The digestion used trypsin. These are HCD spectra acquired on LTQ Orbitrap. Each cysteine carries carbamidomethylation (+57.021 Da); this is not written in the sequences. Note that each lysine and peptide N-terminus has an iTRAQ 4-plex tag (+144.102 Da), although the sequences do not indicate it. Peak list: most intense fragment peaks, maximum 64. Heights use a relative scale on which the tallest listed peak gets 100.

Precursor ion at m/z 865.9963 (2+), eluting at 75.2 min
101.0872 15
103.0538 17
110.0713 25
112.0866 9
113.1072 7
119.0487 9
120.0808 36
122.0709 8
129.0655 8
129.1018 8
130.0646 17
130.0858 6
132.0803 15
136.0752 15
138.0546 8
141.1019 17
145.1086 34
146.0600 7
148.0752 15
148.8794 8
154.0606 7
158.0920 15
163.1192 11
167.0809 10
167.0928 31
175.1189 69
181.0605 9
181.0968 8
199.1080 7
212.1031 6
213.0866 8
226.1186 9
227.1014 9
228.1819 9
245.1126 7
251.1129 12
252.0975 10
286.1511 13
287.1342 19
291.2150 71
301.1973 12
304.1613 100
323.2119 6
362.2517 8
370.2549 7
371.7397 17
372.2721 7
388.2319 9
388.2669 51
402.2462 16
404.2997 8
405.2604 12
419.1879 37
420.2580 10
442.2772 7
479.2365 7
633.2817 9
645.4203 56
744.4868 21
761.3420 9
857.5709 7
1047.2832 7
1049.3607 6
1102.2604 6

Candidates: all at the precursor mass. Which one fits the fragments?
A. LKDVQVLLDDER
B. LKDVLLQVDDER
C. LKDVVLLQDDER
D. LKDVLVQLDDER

The answer is LKDVLLQVDDER, option B.

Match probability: 0.99
What each peak is:
m/z 112.09: R-17 immonium
m/z 145.11: tag ion
m/z 158.09: y1-17
m/z 175.12: y1
m/z 286.15: y2-18
m/z 287.13: y2-17
m/z 304.16: y2
m/z 419.19: y3
m/z 633.28: y5
m/z 645.42: b3
m/z 744.49: b4
m/z 761.34: y6
m/z 857.57: b5